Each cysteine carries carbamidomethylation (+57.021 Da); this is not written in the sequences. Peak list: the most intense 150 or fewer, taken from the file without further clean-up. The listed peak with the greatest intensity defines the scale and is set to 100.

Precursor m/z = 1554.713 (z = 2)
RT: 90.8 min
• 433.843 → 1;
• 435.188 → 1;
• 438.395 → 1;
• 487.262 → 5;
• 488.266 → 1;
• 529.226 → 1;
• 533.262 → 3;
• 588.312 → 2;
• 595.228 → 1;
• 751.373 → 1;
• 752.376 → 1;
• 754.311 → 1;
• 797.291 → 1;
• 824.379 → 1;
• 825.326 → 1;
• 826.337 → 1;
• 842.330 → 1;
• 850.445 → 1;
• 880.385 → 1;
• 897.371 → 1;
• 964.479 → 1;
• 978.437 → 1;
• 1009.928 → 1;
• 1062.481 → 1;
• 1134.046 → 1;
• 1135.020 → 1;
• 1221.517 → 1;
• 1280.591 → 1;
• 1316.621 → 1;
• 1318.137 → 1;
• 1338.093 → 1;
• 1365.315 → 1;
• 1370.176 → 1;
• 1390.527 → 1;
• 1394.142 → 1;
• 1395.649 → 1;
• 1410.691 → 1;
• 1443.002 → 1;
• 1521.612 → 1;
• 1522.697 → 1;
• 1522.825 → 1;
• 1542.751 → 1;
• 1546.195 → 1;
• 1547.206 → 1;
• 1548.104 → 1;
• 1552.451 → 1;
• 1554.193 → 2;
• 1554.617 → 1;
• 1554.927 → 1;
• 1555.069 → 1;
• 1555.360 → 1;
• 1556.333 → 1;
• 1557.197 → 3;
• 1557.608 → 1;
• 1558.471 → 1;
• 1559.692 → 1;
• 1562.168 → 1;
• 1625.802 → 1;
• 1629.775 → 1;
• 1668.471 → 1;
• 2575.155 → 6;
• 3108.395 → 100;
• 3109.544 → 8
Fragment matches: 487.262 y4, 588.312 y5 +T, 751.373 y6 +Y, 850.445 y7 +V, 964.479 y8 +N, 1134.046 y19++, 842.330 b7, 1522.697 precursor-CH4SO++, 1546.195 precursor-NH3++, 3108.395 precursor, 488.266 y4 isotope, 752.376 y6 isotope
Rank 1: SM[Oxidation]MLDFTPPEVSEDCLYLNVYTPSQR (very weak, 30%); SMM[Oxidation]LDFTPPEVSEDCLYLNVYTPSQR (very weak, 30%)
Too few site-determining ions to place the modification firmly.
Measured neutral mass: 3107.411 Da

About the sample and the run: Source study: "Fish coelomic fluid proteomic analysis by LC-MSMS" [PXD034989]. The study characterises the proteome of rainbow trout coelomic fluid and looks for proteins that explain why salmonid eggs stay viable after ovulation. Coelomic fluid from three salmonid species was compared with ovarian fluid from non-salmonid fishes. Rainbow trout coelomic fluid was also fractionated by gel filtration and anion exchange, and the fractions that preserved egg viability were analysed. Digestion enzyme: trypsin. MS used: timsTOF Pro.